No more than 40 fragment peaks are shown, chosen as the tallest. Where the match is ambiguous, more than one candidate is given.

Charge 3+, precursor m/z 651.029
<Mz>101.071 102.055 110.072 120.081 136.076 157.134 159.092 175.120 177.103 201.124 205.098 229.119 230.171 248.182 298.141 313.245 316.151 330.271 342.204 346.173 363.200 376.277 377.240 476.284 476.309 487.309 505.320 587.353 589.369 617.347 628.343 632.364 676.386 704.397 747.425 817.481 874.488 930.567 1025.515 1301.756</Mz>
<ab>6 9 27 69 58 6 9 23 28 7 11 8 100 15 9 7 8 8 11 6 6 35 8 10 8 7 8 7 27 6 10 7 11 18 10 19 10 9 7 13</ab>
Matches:
1) GFGSDK(tmt)EAILDIITSR - 99%
Theoretical neutral mass: 1950.0625 Da; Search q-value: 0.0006; Observed mass: 1950.065 Da; Order not shown by the fragments: G1-F2, G3-A8, T14-S15
Peak labels:
m/z 230.171: intact tag
m/z 120.081: immonium F
m/z 177.103: a(2)+
m/z 589.369: y(5)+
m/z 175.120: y(1)+
m/z 817.481: y(7)+
m/z 704.397: y(6)+
m/z 342.204: int ILD
m/z 205.098: b(2)+
m/z 476.284: y(4)+
m/z 102.055: immonium E
m/z 930.567: y(8)+
m/z 617.347: int GSDK(tmt)
m/z 363.200: y(3)+
m/z 346.173: y(3)-NH3+

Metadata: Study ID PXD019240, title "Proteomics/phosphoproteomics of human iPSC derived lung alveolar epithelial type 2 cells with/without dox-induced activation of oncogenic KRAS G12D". Taxonomy: Homo sapiens. Conditions of this sample: strain: iPSC line with NKX2-1 GFP and SFTPC tdTomato reporters; material: iPSC-derived alveolar epithelial type 2 cells; genotype: doxycycline-inducible KRAS G12D in AAVS1; extract: whole proteome; tmt mix: doxycycline vs vehicle. Proteolytic enzyme: trypsin. What were the spectra measured on? Q Exactive HF-X. Fragments with a clear isotope pattern were recalculated as singly charged ions.